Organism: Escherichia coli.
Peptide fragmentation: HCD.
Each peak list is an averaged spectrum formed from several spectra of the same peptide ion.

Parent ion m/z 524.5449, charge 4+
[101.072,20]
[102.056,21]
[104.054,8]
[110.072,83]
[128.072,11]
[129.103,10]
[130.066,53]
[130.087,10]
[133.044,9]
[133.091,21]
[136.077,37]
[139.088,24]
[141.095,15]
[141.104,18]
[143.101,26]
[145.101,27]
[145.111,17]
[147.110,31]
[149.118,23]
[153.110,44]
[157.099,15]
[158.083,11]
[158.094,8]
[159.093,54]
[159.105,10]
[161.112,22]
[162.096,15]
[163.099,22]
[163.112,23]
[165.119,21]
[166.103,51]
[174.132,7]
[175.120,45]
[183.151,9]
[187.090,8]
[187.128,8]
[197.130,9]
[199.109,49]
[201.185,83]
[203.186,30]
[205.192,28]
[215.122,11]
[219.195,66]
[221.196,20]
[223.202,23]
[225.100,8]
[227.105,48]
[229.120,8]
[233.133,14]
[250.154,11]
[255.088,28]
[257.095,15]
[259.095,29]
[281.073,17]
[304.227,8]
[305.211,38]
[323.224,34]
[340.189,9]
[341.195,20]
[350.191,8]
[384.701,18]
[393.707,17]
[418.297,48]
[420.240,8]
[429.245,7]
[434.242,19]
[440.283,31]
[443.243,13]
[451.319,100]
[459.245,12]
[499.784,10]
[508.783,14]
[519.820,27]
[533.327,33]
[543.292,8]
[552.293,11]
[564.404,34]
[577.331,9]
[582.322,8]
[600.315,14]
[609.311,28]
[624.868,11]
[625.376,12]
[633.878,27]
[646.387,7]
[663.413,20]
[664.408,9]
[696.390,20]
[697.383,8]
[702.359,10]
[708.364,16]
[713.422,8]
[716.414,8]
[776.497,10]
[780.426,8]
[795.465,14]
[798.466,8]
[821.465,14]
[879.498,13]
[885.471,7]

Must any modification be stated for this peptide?
Yes. Present: an iTRAQ 8-plex tag on the N-terminus, carbamidomethylation on C4 and an iTRAQ 8-plex tag on K12.

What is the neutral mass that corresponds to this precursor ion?
Neutral mass = 4 × (m/z − 1.00728) = 2094.150 Da.

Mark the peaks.
- 451.319: y1 +K(+304.21)
- 564.404: y2 +L
- 418.297: b1 +(+304.21)-L
- 780.426: b4 +TTC(+57.02)
- 879.498: b5 +V
- 508.783: b6²⁺ +H
- 552.293: b7²⁺ +S
- 609.311: b8²⁺ +N
- 702.359: b9²⁺ +W
- 543.292: b7-H2O²⁺
- 600.315: b8-H2O²⁺
- 101.072: Q immonium
- 110.072: H immonium
- 133.044: C(cam) immonium
- 159.093: W immonium
- 305.211: whole tag

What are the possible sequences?
(+304.21)-LTTC(+57.02)VHSNWQLK(+304.21) (0.99)